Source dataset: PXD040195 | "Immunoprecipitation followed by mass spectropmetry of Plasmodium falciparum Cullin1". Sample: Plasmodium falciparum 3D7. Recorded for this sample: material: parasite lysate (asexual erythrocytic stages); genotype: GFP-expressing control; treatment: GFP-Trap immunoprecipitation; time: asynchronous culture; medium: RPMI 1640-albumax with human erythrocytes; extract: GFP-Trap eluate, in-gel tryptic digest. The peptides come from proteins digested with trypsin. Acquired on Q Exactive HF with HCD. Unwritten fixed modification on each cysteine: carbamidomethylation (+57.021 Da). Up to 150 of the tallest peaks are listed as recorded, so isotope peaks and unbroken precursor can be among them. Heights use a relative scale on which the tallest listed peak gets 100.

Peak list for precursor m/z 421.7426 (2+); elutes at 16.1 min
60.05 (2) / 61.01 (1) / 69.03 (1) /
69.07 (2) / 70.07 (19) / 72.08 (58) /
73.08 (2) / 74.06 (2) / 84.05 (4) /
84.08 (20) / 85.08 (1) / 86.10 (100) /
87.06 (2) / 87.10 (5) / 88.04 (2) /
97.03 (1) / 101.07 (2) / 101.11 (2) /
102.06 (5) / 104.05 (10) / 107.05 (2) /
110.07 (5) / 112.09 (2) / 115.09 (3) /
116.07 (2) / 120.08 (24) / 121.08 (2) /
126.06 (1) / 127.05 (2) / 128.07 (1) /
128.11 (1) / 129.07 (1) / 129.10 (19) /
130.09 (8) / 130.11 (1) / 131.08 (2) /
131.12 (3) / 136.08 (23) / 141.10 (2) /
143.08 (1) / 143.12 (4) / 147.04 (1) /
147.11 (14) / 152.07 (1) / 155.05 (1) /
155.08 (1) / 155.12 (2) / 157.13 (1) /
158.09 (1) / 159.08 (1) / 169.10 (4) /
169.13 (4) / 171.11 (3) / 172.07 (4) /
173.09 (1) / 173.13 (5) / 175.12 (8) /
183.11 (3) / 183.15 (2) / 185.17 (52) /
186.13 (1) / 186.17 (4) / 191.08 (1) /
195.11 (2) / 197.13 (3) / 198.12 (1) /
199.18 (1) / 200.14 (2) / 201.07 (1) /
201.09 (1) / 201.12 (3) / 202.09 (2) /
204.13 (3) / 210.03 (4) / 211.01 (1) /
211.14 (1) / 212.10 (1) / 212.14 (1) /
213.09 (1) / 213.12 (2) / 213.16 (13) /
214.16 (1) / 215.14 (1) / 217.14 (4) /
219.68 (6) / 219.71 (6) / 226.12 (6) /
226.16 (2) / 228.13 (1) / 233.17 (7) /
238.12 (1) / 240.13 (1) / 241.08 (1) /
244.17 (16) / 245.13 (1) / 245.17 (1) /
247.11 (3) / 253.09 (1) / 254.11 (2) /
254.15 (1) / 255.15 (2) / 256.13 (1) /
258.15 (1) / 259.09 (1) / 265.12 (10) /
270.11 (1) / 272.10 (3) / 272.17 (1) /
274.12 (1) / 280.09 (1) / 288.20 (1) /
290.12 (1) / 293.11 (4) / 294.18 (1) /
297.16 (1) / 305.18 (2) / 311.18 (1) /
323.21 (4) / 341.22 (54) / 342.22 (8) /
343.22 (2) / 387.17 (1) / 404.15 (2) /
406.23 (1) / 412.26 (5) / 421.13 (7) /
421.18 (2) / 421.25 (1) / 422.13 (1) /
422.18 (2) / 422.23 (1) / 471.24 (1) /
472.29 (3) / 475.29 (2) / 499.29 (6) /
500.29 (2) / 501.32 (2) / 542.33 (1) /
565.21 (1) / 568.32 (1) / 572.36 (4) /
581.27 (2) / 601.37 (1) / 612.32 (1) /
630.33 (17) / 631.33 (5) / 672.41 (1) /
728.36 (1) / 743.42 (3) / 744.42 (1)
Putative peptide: VIMSAPPK (prob. 0.99)
Molecular formula: C38H67N9O10S | Monoisotopic mass: 841.4732 Da | Explained intensity: 64% | Bond coverage: 7 of 7 | Protein match: Glyceraldehyde-3-phosphate dehydrogenase (PF3D7_1462800, Q8IKK7) | Location: 119-126 | Taxon: Plasmodium falciparum
Peak annotations:
mz,ion
147.11,y1
244.17,y2
341.22,y3
412.26,y4
499.29,y5
630.33,y6
743.42,y7
213.16,b2
129.10,y1-H2O
130.09,y1-NH3
226.16,y2-H2O
323.21,y3-H2O
612.32,y6-H2O
185.17,a2
131.08,int SA-CO
141.10,int AP-CO
159.08,int SA
169.10,int AP
195.11,int PP
217.14,int IM-CO
238.12,int SAP-H2O
245.13,int IM
256.13,int SAP
272.10,int MSA-H2O
290.12,int MSA
387.17,int MSAP
60.05,imm. S
70.07,imm. P
72.08,imm. V
84.08,imm. K-NH3
86.10,imm. L/I
101.11,imm. K
104.05,imm. M
73.08,imm. V 13C
85.08,imm. K-NH3 13C
87.10,imm. L/I 13C
130.11,y1-H2O 13C
186.17,a2 13C
214.16,b2 13C
245.17,y2 13C
342.22,y3 13C
500.29,y5 13C
631.33,y6 13C
744.42,y7 13C